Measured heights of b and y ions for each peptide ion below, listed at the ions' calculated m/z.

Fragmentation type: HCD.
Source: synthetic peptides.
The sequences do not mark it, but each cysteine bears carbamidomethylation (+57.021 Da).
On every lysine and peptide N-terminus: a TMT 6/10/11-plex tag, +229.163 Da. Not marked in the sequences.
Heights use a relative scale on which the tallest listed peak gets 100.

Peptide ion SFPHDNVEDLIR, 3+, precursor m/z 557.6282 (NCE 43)
1110.554:1 "y9",
973.495:7 "y8",
858.468:7 "y7",
744.425:4 "y6",
698.382:1 "b4",
645.357:7 "y5",
635.799:2 "b9++",
561.323:7 "b3",
555.781:2 "y9++",
516.314:8 "y4",
513.764:2 "b7++",
464.271:100 "b2",
407.208:23 "b5++",
401.287:22 "y3",
349.695:10 "b4++",
317.202:24 "b1",
288.203:3 "y2",
175.119:19 "y1"

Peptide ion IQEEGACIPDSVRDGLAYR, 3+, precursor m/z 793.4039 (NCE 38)
1342.651:7 "b10",
1248.633:2 "y11",
1130.571:7 "b8",
1102.546:10 "b18++",
1036.553:5 "y9",
1021.015:6 "b17++",
1018.479:21 "y18++",
1017.487:27 "b7",
985.496:2 "b16++",
954.449:4 "y17++",
928.954:1 "b15++",
900.443:14 "b14++",
889.928:9 "y16++",
857.457:30 "b6",
842.930:2 "b13++",
825.407:17 "y15++",
796.896:2 "y14++",
786.419:20 "b5",
761.378:5 "y13++",
729.398:14 "b4",
694.352:12 "y6",
681.362:4 "y12++",
624.820:14 "y11++",
600.355:14 "b3",
579.325:56 "y5",
576.294:1 "y10++",
522.303:1 "y4",
518.780:100 "y9++",
475.264:3 "y8++",
471.313:16 "b2",
425.730:2 "y7++",
409.219:4 "y3",
343.254:28 "b1",
338.182:4 "y2",
175.119:46 "y1"

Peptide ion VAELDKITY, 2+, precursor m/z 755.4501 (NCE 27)
1181.661:43 "y8",
1114.687:1 "b6",
1110.624:14 "y7",
981.582:16 "y6",
868.498:16 "y5",
757.429:96 "b5",
753.471:87 "y4",
664.913:80 "b8++",
642.402:14 "b4",
614.389:100 "b7++",
557.847:46 "b6++",
529.318:32 "b3",
400.276:21 "b2",
329.239:48 "b1",
283.129:2 "y2"

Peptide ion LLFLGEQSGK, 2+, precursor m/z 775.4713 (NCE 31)
1207.688:60 "y9",
1174.667:6 "b9",
1117.646:12 "b8",
1094.604:71 "y8",
1030.613:22 "b7",
947.536:60 "y7",
902.555:25 "b6",
834.452:100 "y6",
777.430:18 "y5",
773.512:17 "b5",
716.491:60 "b4",
648.388:35 "y4",
603.407:76 "b3",
520.329:27 "y3",
456.338:71 "b2",
433.297:22 "y2",
376.276:20 "y1",
343.254:71 "b1"

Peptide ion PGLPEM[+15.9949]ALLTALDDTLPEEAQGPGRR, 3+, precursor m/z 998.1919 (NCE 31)
1248.624:18 "y23++",
999.497:45 "y9",
713.358:73 "y13++",
655.844:100 "y12++",
548.778:18 "y10++",
497.328:55 "b3",
384.244:9 "b2",
371.209:27 "y7++",
175.119:9 "y1"

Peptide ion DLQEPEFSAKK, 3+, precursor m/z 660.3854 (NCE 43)
1264.767:7 "y7",
1175.578:2 "b8",
1167.714:2 "y6",
1088.546:2 "b7",
1038.671:3 "y5",
941.478:7 "b6",
891.603:7 "y4",
817.980:2 "y10++",
812.435:2 "b5",
804.571:4 "y3",
761.438:1 "y9++",
733.534:5 "y2",
715.382:36 "b4",
697.408:4 "y8++",
632.887:21 "y7++",
586.340:47 "b3",
584.361:2 "y6++",
519.839:12 "y5++",
458.281:41 "b2",
446.305:7 "y4++",
402.789:5 "y3++",
376.276:34 "y1",
367.270:3 "y2++",
345.197:100 "b1"